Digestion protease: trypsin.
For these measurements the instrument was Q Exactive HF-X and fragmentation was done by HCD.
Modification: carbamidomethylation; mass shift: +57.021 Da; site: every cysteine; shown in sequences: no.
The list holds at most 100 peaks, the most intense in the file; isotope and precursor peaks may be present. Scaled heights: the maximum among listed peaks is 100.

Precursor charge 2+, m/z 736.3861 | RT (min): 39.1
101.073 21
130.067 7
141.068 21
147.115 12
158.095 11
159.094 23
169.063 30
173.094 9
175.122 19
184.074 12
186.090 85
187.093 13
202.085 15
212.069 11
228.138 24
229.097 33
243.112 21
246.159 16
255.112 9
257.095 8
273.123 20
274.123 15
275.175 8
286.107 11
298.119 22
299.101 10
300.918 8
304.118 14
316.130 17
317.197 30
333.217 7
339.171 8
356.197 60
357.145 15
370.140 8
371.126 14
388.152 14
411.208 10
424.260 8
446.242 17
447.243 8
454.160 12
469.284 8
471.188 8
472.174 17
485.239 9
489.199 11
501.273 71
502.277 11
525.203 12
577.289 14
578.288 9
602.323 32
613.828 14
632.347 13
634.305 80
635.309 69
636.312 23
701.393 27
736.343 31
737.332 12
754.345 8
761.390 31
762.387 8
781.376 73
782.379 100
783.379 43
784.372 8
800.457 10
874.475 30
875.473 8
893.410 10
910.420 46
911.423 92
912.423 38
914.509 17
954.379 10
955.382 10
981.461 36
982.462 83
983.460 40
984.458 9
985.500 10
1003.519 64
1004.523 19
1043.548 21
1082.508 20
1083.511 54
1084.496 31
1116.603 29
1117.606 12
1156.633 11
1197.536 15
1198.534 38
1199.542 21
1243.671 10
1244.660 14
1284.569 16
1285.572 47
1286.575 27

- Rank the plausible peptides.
  NNSLENVVTPEQK (0.99)

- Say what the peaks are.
  147.115 (y1), 275.175 (y2), 501.273 (y4), 602.323 (y5), 701.393 (y6), 800.457 (y7), 914.509 (y8), 1043.548 (y9), 1156.633 (y10), 1243.671 (y11), 229.097 (b2), 316.130 (b3), 613.828 (y11-NH3 2+), 212.069 (b2-NH3), 298.119 (b3-H2O), 299.101 (b3-NH3), 411.208 (b4-H2O), 754.345 (b7-NH3), 101.073 (imm Q), 502.277 (y4 iso1)
Probably mixed in: ANSDTAEFGMEAAR (2+, m/z 735.33): 175.122 (y1), 186.090 (b2), 246.159 (y2), 273.123 (b3), 317.197 (y3), 388.152 (b4), 446.242 (y4), 489.199 (b5), 634.305 (y6), 781.376 (y7), 910.420 (y8), 981.461 (y9), 1082.508 (y10), 1197.536 (y11), 1284.569 (y12)